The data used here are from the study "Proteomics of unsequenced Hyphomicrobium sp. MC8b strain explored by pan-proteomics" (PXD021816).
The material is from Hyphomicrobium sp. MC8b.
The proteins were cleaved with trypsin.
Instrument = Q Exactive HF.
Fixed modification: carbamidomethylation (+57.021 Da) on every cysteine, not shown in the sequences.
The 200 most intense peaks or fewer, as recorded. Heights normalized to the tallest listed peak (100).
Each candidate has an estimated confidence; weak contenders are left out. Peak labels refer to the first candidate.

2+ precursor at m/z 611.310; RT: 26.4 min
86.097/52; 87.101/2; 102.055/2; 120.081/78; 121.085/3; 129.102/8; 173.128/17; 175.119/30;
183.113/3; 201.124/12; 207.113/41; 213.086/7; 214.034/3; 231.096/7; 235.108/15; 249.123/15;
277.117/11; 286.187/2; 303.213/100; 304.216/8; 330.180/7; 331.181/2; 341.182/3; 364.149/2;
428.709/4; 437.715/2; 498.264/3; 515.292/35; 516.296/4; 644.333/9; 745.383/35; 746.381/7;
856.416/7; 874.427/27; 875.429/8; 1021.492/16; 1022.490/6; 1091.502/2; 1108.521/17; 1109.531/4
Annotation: 303.21 y2, 120.08 immonium F, 86.10 immonium L/I, 207.11 internal SF-CO, 515.29 y4, 745.38 y6, 175.12 y1, 874.43 y7, 1108.52 y9, 173.13 a2, 1021.49 y8, 249.12 internal FE-CO, 235.11 internal SF, 201.12 b2, 277.12 internal FE, 644.33 y5, 875.43 y7 iso1, 304.22 y2 iso1, 213.09 internal PD, 856.42 y7-H2O, 746.38 y6 iso1, 231.10 internal ET, 330.18 b3-H2O, 1022.49 y8 iso1, 428.71 y7-H2O++, 1109.53 y9 iso1, 516.30 y4 iso1, 498.26 y4-NH3, 183.11 b2-H2O, 121.09 immonium F iso1, 341.18 internal PDK, 364.15 internal SFE, 1091.50 y9-NH3, 331.18 b3-H2O iso1, 437.72 y7++, 102.06 immonium E, 286.19 y2-NH3, 87.10 immonium L/I iso1
ID: ISFETEPDKR 0.99
Modified residues: none
Molecular formula: C53H84N14O19
Theoretical neutral mass: 1220.6037 Da
Bonds covered: 8 of 9
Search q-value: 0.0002
Measured neutral mass: 1220.605 Da
Residues the ladder does not order: P7-D8